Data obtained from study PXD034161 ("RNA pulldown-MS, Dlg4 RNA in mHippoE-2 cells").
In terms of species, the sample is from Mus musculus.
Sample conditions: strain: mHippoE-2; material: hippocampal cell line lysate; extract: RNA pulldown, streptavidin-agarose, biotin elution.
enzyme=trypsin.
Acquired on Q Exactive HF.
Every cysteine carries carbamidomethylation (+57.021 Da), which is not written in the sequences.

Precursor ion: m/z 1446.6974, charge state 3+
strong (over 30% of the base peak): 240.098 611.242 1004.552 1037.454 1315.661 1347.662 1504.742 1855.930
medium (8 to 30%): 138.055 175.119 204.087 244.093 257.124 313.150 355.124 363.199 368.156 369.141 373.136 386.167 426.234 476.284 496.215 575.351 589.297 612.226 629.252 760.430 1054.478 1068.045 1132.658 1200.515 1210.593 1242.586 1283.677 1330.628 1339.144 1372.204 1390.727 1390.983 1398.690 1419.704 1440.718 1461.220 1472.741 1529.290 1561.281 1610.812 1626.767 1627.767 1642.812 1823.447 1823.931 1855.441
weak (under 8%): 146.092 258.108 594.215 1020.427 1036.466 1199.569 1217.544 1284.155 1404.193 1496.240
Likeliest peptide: QQEQDPTNLYISNLPLSM[+15.9949]DEQELENM[+15.9949]LKPFGQVISTR
Reliability: 0.99
Runners-up: none
Elemental formula: C186H297N49O66S2
Calculated monoisotopic mass: 4337.0832 Da
Precursor error: -2.9 ppm
Share of listed intensity explained: 84%
Backbone bonds with an ion: 18 of 36
Taxon: Mus musculus
Ions assigned: y(1)+ (175.119) | y(3)+ (363.199) | y(4)+ (476.284) | y(5)+ (575.351) | y(7)+ (760.430) | y(9)+ (1004.552) | y(10)+ (1132.658) | y(18)++ (1068.045) | y(21)++ (1242.586) | y(23)++ (1347.662) | y(24)++ (1404.193) | y(25)++ (1461.220) | y(26)++ (1504.742) | y(27)++ (1561.281) | y(28)++ (1642.812) | y(32)++ (1855.441) | b(2)+ (257.124) | b(3)+ (386.167) | b(5)+ (629.252) | b(9)+ (1054.478) | b(10)+ (1217.544) | b(11)+ (1330.628) | y(21)-CH4SO++ (1210.593) | y(23)-CH4SO++ (1315.661) | y(23)-NH3++ (1339.144) | y(24)-CH4SO++ (1372.204) | y(26)-CH4SO++ (1472.741) | y(27)-CH4SO++ (1529.290) | y(28)-CH4SO++ (1610.812) | b(2)-NH3+ (240.098) | b(3)-H2O+ (368.156) | b(3)-NH3+ (369.141) | b(4)-H2O+ (496.215) | b(5)-H2O+ (611.242) | b(5)-NH3+ (612.226) | b(9)-H2O+ (1036.466) | b(9)-NH3+ (1037.454) | b(10)-NH3+ (1200.515) | b(14)-H2O+ (1626.767) | b(14)-NH3+ (1627.767) | internal-QD (244.093) | internal-QE (258.108) | internal-PTN (313.150) | internal-EQD-H2O (355.124) | internal-EQD (373.136) | internal-PTNL (426.234) | internal-PTNLY (589.297) | y(32)++ isotope (1855.930)